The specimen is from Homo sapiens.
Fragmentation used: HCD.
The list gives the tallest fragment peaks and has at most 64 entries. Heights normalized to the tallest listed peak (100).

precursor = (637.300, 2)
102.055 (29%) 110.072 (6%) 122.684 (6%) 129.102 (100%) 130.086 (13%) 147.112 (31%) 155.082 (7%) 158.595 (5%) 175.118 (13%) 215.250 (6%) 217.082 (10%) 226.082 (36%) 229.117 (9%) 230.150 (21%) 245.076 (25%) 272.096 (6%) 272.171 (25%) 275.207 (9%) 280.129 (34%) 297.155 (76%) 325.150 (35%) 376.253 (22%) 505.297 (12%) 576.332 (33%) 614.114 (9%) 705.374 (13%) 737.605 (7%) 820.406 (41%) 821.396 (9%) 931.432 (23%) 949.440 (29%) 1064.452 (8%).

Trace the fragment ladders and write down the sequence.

Precursor m/z 637.300 at 2+ works out to 1272.585 Da neutral mass.

In the y series, reading runs from the C-terminus and begins at water plus a proton (19.018):
y1 147.112: +128.094 = K
y2 275.207: +128.095 = K
y3 376.253: +101.046 = T
y4 505.297: +129.044 = E
y5 576.332: +71.035 = A
y6 705.374: +129.042 = E
y7 820.406: +115.032 = D
y8 949.440: +129.034 = E
Interval from the last y ion to the full peptide (MH+): 324.15 = an unassigned stretch

The b ladder begins at 1.007 (a proton) and is read from the N-terminus:
b? 226.082: +225.075 = an unassigned stretch
b? 325.150: +99.068 = V

Partial sequence: <225.075>VEDEAETKK.

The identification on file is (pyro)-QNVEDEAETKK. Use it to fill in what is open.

Gap 225.075 -> (pyro)-QN (225.075)
Calculated mass 1272.583 Da; observed 1272.585 Da.

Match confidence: high, 99%
Peak annotations: y1 at 147.112, y2 at 275.207, y3 at 376.253, y4 at 505.297, y5 at 576.332, y6 at 705.374, y7 at 820.406, y8 at 949.440, b2 at 226.082, b3 at 325.150, y1-H2O at 129.102, y1-NH3 at 130.086, y8-H2O at 931.432, a3 at 297.155, ED-CO internal at 217.082, VE internal at 229.117, TK internal at 230.150, ED internal at 245.076, immonium E at 102.055